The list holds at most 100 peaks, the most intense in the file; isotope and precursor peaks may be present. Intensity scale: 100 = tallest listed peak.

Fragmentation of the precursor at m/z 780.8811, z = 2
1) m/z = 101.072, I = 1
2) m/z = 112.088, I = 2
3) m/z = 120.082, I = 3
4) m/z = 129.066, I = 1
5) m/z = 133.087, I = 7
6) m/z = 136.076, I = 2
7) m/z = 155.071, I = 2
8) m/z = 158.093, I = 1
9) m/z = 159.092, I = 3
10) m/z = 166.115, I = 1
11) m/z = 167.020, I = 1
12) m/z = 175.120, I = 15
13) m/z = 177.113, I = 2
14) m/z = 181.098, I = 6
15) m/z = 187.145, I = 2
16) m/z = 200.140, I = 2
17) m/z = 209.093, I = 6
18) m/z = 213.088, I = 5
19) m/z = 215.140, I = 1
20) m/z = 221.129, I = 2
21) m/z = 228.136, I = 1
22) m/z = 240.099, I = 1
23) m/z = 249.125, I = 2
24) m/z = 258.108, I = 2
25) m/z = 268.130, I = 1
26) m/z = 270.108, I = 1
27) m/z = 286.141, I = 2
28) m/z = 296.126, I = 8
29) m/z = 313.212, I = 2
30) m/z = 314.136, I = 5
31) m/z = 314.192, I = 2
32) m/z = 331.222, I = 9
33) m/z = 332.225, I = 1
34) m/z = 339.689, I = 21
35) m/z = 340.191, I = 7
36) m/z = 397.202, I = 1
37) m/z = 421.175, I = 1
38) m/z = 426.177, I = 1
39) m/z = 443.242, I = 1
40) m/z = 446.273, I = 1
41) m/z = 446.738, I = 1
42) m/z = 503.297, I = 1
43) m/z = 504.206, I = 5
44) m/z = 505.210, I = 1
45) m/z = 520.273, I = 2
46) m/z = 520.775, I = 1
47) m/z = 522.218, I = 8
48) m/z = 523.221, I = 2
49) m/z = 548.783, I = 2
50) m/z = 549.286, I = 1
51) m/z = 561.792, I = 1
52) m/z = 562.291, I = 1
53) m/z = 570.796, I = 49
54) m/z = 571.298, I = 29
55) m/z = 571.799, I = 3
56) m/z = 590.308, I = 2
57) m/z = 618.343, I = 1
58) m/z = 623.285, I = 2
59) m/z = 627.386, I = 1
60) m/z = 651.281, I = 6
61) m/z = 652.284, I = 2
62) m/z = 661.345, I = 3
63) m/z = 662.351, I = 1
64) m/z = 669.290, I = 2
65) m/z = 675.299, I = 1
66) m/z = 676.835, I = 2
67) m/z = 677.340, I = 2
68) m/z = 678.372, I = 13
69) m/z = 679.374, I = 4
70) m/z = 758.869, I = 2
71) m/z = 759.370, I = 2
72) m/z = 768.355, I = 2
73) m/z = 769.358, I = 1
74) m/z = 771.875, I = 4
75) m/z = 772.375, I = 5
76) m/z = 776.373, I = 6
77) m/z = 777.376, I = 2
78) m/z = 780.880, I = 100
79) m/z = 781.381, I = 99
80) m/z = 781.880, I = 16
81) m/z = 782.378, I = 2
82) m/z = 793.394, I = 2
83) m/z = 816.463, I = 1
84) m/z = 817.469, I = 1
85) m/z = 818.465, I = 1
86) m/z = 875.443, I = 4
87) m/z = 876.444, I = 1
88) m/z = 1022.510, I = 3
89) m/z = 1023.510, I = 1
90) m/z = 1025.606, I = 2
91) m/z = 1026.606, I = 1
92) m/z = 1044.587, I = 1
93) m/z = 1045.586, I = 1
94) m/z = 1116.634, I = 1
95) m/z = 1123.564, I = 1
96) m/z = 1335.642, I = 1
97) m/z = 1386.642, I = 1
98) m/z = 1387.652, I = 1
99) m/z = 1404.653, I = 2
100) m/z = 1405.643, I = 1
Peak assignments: 101.072 [Q immonium], 112.088 [R-NH3 immonium], 120.082 [F immonium], 158.093 [y1-NH3+], 175.120 [y1+], 181.098 [a2+], 209.093 [b2+], 213.088 [int. PD], 221.129 [int. TF-CO], 249.125 [int. TF], 286.141 [int. VDA], 296.126 [int. PDT-H2O], 313.212 [y2-H2O+], 314.136 [int. PDT], 314.192 [y2-NH3+], 331.222 [y2+], 332.225 [y2+ isotope], 397.202 [y6++], 421.175 [b4+], 443.242 [y3-NH3+], 446.738 [y7++], 504.206 [b5-H2O+], 505.210 [b5-H2O+ isotope], 520.273 [y8++], 520.775 [y8++ isotope], 522.218 [b5+], 523.221 [b5+ isotope], 561.792 [y9-H2O++], 562.291 [y9-H2O++ isotope], 570.796 [y9++], 571.298 [y9++ isotope], 571.799 [y9++ 2nd isotope], 590.308 [y4-NH3+], 651.281 [b6-H2O+], 652.284 [b6-H2O+ isotope], 661.345 [y5-NH3+], 662.351 [y5-NH3+ isotope], 669.290 [b6+], 675.299 [int. PDTFVD], 676.835 [y11++], 677.340 [y11++ isotope], 678.372 [y5+], 679.374 [y5+ isotope], 768.355 [b7+], 769.358 [b7+ isotope], 771.875 [p-H2O++], 772.375 [p-NH3++], 776.373 [y6-NH3+], 777.376 [y6-NH3+ isotope], 780.880 [p++], 781.381 [p++ isotope], 781.880 [p++ 2nd isotope], 782.378 [p++ 3rd isotope], 793.394 [y6+], 875.443 [y7-NH3+], 876.444 [y7-NH3+ isotope], 1022.510 [y8-NH3+], 1023.510 [y8-NH3+ isotope], 1123.564 [y9-NH3+], 1335.642 [y11-NH3+], 1386.642 [b12+], 1387.652 [b12+ isotope]
Candidate peptides:
1. (pyro)-QPPDTFVDAFERR [very strong]
Modified residues: cyclisation to pyroglutamate on the N-terminus | Chemical formula: C70H101N19O22 | Monoisotopic mass: 1559.7369 Da | Intensity explained: 85% | Bond coverage: 8 of 12 | Source protein: Long-chain fatty acid transport protein 5 (SLC27A5, Q9Y2P5) | Protein's organism: Homo sapiens | Observed mass: 1559.748 Da | Residues the ladder does not order: Q1-P2, P3-D4, A9-E11

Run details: Sample species: Homo sapiens. Conditions of this sample: method: Q Exactive, LC-MS/MS. Proteolysis was carried out with trypsin. Ions fragmented via HCD.